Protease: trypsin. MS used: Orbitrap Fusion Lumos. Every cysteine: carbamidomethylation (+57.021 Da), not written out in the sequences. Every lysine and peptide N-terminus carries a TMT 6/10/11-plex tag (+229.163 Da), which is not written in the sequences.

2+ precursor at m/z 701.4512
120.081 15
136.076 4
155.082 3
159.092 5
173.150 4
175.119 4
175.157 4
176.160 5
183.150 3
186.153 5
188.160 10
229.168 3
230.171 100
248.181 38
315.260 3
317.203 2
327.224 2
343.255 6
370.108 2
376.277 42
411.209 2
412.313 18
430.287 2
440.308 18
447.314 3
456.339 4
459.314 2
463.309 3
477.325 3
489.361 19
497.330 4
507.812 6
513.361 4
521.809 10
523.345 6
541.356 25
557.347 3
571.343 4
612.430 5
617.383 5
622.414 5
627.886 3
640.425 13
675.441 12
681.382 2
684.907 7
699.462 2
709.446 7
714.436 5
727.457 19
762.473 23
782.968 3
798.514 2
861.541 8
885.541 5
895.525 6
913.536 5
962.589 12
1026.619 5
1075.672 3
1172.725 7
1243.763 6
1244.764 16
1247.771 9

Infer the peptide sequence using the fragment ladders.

Precursor (2+) at m/z 701.4512: neutral mass 1400.888 Da.

y series from the C-terminal end, starting value H2O + H+ (19.018):
y1 376.277: +357.259 = K(+229.16)
y2 489.361: +113.084 = L/I
y3 675.441: +186.080 = W
y4 762.473: +87.032 = S
y5 861.541: +99.068 = V
y6 962.589: +101.048 = T
y7 1075.672: +113.083 = L/I
MH+ exceeds the last y ion by 326.22, corresponding to P with the terminal +229.16

b ions: N-terminus first, starting mass one proton (1.007):
b1 327.224: +326.217 = P with the terminal +229.16
b2 440.308: +113.084 = L/I
b3 541.356: +101.048 = T
b4 640.425: +99.069 = V
b5 727.457: +87.032 = S
b6 913.536: +186.079 = W
b7 1026.619: +113.083 = L/I
Subtracting water and the last b ion from MH+: 357.27 = K(+229.16)

matched_peptide = PITVSWLK; calculated_mass = 1400.880 Da. The masses do not tell L from I, so that choice is not read from the ladders.

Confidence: near certain, 99%
Peak labels:
- whole tag, 230.17
- y1, 376.28
- b3, 541.36
- y4, 762.47
- b5, 727.46
- y2, 489.36
- b2, 440.31
- a2, 412.31
- b4, 640.43
- y6, 962.59
- y3, 675.44
- y5, 861.54
- b5-H2O, 709.45
- b3-H2O, 523.35
- b6-H2O, 895.53
- imm(W), 159.09
- a6, 885.54
- a4, 612.43
- b4-H2O, 622.41
- b6, 913.54
- b7, 1026.62
- a3, 513.36
- y7, 1075.67
- a5, 699.46
- b1, 327.22